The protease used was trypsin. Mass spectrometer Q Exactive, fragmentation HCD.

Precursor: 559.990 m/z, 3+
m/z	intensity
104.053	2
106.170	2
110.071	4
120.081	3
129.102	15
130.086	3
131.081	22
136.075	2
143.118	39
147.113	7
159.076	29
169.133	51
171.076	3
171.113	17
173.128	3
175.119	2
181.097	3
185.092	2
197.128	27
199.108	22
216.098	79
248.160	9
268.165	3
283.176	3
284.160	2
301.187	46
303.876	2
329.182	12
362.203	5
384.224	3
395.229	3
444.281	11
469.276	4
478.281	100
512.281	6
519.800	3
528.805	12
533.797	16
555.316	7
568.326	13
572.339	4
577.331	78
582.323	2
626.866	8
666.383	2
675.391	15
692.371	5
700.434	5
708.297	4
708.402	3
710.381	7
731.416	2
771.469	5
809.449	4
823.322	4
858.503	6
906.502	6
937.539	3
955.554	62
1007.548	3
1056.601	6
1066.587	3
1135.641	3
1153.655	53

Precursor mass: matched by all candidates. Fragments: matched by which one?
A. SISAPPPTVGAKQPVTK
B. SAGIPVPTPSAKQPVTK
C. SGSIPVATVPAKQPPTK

It is B, SAGIPVPTPSAKQPVTK.

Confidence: 0.99
Peak identities: 478.281 [y(9)++] | 216.098 [b(3)] | 577.331 [y(11)++] | 955.554 [y(9)] | 1153.655 [y(11)] | 169.133 [PV-CO internal] | 301.187 [a(4)] | 143.118 [GI-CO internal] | 159.076 [b(2)] | 197.128 [PV internal] | 131.081 [a(2)] | 199.108 [PT internal] | 171.113 [GI internal] | 675.391 [y(13)++] | 129.102 [y(1)-H2O] | 568.326 [y(11)-H2O++] | 528.805 [y(10)++] | 329.182 [b(4)] | 444.281 [y(4)] | 248.160 [y(2)] | 626.866 [y(12)++] | 555.316 [y(5)-NH3] | 147.113 [y(1)] | 858.503 [y(8)] | 512.281 [PSAKQ internal] | 1056.601 [y(10)] | 700.434 [y(6)] | 771.469 [y(7)] | 469.276 [y(9)-H2O++] | 572.339 [y(5)] | 130.086 [y(1)-NH3] | 395.229 [PVPT internal] | 1135.641 [y(11)-H2O] | 268.165 [GIP internal] | 181.097 [PT-H2O internal] | 519.800 [y(10)-H2O++] | 384.224 [PSAK internal] | 937.539 [y(9)-H2O] | 582.323 [PTPSAK internal] | 666.383 [y(13)-H2O++] | 185.092 [PS internal]